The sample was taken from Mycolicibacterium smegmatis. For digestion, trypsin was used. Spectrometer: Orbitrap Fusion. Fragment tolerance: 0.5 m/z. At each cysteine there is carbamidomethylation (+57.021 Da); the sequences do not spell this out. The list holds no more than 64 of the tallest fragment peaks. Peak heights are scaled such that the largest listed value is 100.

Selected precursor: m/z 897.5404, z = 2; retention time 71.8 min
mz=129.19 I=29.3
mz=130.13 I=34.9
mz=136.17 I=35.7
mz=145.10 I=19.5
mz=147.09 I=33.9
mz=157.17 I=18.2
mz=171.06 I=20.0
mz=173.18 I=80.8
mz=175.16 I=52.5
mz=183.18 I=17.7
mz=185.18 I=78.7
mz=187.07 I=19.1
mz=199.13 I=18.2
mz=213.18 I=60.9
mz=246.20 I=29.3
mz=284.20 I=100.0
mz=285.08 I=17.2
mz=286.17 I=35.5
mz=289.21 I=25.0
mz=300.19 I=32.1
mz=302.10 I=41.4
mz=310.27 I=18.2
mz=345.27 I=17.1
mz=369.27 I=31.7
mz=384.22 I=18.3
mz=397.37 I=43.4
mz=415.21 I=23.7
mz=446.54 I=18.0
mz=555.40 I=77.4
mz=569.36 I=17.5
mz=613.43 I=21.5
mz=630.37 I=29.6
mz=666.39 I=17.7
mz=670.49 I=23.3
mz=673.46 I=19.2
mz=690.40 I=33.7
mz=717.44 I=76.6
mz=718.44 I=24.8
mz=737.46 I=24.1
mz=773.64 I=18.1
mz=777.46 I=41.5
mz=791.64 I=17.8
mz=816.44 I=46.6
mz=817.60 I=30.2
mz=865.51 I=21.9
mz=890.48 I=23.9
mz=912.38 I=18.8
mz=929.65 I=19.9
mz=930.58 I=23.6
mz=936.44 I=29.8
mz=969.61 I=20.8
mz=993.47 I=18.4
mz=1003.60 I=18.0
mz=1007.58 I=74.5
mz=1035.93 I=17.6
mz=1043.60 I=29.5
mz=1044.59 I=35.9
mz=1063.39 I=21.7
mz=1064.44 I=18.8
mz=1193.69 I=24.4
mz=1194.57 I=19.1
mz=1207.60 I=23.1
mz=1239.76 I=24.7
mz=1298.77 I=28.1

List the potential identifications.
LVALVDTLGNKDPIVVK
Chance of being right: 0.99

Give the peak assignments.
y1-H2O 129.19, y1-NH3 130.13, y1 147.09, a2 185.18, b2 213.18, y2 246.20, b3 284.20, y3 345.27, a4 369.27, b4 397.37, y5 555.40, y6 670.49, y15++ 791.64, y9 969.61, b12 1239.76, y12 1298.77

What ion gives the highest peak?
You are looking at b3 at m/z 284.20, which corresponds to the first 3 residues (LVA), charge 1+.

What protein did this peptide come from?
3-hydroxybutyryl-CoA dehydrogenase (MSMEG_4115, A0QZQ9), residues 172 to 188.